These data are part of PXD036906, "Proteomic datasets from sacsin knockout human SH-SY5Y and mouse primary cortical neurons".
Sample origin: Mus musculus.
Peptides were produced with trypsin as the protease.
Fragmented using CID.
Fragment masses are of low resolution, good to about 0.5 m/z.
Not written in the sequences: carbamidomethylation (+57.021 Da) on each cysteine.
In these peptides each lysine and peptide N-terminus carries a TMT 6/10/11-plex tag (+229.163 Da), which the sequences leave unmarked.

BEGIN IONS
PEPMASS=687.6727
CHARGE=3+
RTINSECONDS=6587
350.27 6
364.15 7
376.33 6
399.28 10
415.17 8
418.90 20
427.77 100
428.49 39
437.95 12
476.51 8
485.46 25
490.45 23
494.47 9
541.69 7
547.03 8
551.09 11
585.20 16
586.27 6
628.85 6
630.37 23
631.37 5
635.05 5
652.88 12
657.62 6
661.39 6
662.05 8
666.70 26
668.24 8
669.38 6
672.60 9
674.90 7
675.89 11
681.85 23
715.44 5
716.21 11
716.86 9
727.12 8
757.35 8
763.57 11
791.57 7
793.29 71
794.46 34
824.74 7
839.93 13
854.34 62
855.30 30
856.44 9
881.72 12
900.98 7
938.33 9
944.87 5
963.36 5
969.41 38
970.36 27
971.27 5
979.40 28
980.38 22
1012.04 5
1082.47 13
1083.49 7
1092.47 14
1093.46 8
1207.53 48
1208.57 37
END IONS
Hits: {"GDLDYWLDPATWHSR": "99%"}
Monoisotopic mass: 2059.9955 Da; Mass error: +0.4 ppm; Share of listed intensity explained: 66%; Backbone bonds with an ion: 8 of 14; Organism: Mus musculus; Precursor neutral mass: 2059.996 Da; Order not fixed by the main ion series: G1-D4, A10-T11, H13-R15
Peak annotations: 427.77 y7 2+, 793.29 b5, 854.34 y7, 1207.53 b8, 969.41 y8, 1208.57 b8 13C, 794.46 b5 13C, 855.30 y7 13C, 979.40 b6, 970.36 y8 13C, 485.46 y8 2+, 630.37 b4, 681.85 p-H2O 3+, 980.38 b6 13C, 585.20 y4, 1092.47 b7, 1082.47 y9, 652.88 b9 2+, 716.21 y11 2+, 399.28 y3, 1093.46 b7 13C, 668.24 y5-H2O, 757.35 y6, 1083.49 y9 13C, 541.69 y9 2+, 586.27 y4 13C, 635.05 y10 2+, 631.37 b4 13C